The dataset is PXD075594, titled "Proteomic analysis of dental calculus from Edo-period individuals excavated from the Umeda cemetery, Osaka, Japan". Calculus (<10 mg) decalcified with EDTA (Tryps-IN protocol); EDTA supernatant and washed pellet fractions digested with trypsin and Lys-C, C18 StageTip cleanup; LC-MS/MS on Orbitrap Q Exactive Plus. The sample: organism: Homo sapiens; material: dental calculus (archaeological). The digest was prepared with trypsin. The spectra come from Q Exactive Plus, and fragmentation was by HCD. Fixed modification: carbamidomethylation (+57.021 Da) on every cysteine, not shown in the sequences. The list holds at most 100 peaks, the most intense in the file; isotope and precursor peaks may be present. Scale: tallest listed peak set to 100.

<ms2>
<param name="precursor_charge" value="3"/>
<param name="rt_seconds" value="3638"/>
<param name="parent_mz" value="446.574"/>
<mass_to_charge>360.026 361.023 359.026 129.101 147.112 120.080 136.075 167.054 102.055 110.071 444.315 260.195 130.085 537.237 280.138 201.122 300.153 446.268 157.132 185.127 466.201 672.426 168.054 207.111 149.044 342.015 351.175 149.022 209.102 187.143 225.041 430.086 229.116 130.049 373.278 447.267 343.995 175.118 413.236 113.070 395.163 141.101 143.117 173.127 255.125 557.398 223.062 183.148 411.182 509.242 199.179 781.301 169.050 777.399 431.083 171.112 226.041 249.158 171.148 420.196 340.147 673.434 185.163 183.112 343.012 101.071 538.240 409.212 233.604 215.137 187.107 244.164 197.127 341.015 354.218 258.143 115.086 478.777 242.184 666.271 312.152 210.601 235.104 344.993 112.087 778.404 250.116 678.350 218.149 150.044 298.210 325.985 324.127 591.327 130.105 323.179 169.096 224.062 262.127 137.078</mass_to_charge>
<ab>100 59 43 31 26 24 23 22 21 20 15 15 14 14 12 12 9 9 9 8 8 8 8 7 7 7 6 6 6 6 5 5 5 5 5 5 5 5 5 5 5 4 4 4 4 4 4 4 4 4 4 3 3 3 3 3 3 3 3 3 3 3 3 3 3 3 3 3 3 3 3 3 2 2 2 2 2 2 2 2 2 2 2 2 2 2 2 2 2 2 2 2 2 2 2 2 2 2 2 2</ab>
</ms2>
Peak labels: y1 +K 147.112, y2 +I 260.195, y3 +L 373.278, y3^2 187.143, y4 +A 444.315, y5 +L 557.398, y6 +D 672.426, b3 +AAH 280.138, b4 +A 351.175, b5 +N[Deamidated] 466.201, b5^2 233.604, b6 +A 537.237, b8 +ED 781.301, y1-H2O 129.101, y1-NH3 130.085, y2-H2O 242.184, b3-H2O 262.127, a2 115.086, a4 323.179, a6 509.242, internal LAL 298.210, internal DLA 300.153, internal HAN[Deamidated] 324.127, internal AHAN[Deamidated] 395.163, internal DLAL 413.236, imm E 102.055, imm H 110.071, y1-H2O M+1 130.105, b6 M+1 538.240, y6 M+1 673.434
Best match: AAHAN[Deamidated]AEDLALIK
Certainty: 0.99
PTMs: deamidation on N5
Explained intensity: 33%
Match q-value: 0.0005
Precursor neutral mass: 1336.700 Da
Order taken from the database: A1-H3